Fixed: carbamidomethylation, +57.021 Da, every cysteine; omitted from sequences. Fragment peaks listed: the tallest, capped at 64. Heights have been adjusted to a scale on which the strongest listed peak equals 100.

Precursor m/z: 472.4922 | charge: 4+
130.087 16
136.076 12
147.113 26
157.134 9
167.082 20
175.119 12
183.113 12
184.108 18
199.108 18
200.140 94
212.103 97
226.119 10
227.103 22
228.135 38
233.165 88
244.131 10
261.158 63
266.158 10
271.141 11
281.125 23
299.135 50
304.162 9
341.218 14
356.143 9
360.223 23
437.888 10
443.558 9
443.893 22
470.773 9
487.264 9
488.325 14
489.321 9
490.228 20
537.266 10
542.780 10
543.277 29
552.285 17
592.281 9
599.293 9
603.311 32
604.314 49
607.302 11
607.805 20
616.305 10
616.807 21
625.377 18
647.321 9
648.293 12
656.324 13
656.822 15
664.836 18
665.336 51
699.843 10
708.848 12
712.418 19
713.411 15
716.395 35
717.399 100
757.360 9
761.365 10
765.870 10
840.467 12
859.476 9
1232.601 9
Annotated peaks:
y1-NH3	130.087
y1	147.113
a2	233.165
y2-NH3	244.131
b2	261.158
internal PNS-H2O	281.125
internal PNS	299.135
internal PEE	356.143
y3	360.223
y11^3+	443.558
y8^2+	487.264
y4	488.325
y9-H2O^2+	542.780
y9-NH3^2+	543.277
y10-H2O^2+	607.302
y10^2+	616.305
y5	625.377
y11-NH3^2+	656.324
y11-NH3^2+ isotope	656.822
y11^2+	664.836
y12-NH3^2+	699.843
y6	712.418
y7	859.476
Assignment: IFPNSPEENFSHKVNK
ID confidence: 99%
Precursor error: +3.9 ppm
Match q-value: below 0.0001
Precursor neutral mass: 1885.940 Da
Order not shown by the fragments: I1-F2, P3-S5, V14-N15

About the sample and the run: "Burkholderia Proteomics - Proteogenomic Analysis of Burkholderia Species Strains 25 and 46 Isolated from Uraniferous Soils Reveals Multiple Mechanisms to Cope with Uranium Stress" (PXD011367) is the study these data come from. This sample is of Burkholderia sp. H5.7(2011) origin. The sample: strain: SRS-46; genome: SAMN08567954; material: cells; treatment: untreated (no uranium); dose: 0 µM uranium; time: 1 day; medium: 4 M medium with 0.04% yeast extract. The proteins had been digested by trypsin. Instrument: Q Exactive.